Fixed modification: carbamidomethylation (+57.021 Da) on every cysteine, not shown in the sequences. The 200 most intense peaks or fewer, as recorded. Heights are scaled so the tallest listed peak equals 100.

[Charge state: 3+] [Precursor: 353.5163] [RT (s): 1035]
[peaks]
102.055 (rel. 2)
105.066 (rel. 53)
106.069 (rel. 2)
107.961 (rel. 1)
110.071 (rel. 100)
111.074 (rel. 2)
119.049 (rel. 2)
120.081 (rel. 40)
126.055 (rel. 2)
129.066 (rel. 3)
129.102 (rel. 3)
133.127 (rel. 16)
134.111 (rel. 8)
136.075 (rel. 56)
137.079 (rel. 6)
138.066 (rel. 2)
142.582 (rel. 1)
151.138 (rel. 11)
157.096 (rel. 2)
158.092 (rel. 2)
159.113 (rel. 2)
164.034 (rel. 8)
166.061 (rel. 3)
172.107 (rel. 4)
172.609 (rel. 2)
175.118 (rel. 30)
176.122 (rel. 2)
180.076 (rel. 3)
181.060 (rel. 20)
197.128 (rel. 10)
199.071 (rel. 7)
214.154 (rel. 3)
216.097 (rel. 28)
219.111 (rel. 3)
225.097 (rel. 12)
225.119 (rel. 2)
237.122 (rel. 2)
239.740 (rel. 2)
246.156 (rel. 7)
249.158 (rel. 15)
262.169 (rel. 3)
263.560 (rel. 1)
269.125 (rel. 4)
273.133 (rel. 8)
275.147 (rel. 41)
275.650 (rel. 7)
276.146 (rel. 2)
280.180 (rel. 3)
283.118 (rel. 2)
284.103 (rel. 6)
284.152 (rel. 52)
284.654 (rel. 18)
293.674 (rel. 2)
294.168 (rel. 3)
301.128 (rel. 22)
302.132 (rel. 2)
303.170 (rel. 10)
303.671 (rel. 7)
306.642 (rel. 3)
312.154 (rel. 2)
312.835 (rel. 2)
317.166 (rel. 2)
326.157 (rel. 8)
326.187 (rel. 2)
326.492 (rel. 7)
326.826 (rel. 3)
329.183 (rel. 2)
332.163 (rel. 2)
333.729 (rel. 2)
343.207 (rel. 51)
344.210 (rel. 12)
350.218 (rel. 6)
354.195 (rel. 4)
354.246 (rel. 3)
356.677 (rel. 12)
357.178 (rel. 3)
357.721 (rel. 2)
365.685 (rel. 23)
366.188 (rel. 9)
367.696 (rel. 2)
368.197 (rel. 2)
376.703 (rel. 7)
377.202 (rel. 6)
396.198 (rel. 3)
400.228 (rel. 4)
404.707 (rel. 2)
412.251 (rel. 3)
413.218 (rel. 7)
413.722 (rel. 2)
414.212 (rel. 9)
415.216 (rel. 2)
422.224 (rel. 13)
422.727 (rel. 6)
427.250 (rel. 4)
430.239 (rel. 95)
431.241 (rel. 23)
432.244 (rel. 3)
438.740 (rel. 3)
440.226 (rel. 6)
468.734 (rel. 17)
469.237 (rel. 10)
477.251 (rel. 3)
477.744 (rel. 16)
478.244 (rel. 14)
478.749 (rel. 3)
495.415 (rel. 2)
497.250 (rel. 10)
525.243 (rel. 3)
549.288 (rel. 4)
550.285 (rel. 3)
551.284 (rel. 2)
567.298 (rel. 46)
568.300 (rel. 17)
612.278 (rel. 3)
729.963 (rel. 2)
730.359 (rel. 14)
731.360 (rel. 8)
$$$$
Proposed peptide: SQLYHSPAR
Reliability: 99%
Chemical formula: C46H71N15O14
Calculated monoisotopic mass: 1057.5305 Da
Cleavages seen: 7 of 8
Protein match: ELAV-like protein 1 (ELAVL1, Q15717)
Residues: 197-205
Neutral mass: 1057.527 Da
Order taken from the database: S1-Q2
Assigned peaks:
ion	m/z
immonium H	110.071
immonium H iso1	111.074
immonium Y	136.075
immonium Y iso1	137.079
y1-NH3	158.092
y3^2	172.107
y1	175.118
y1 iso1	176.122
b2-NH3	199.071
b2	216.097
internal HS	225.097
y2	246.156
internal YH-CO	273.133
y5-H2O^2	275.147
y5-H2O^2 iso1	275.650
y5^2	284.152
y5^2 iso1	284.654
internal YH	301.128
internal YH iso1	302.132
b5-NH3^2	306.642
b3-NH3	312.154
b3	329.183
y3	343.207
y3 iso1	344.210
y6-H2O^2	356.677
y6-H2O^2 iso1	357.178
y6^2	365.685
y6^2 iso1	366.188
internal LYH	414.212
internal LYH iso1	415.216
y7^2	422.224
y7^2 iso1	422.727
y4	430.239
y4 iso1	431.241
y4 iso2	432.244
y8-H2O^2	477.251
y8-NH3^2	477.744
y8-NH3^2 iso1	478.244
y8-NH3^2 iso2	478.749
y5-H2O	549.288
y5	567.298
y5 iso1	568.300
b5-NH3	612.278
y6	730.359
y6 iso1	731.360

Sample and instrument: The sample was obtained from Homo sapiens. Fragment ions were generated by HCD.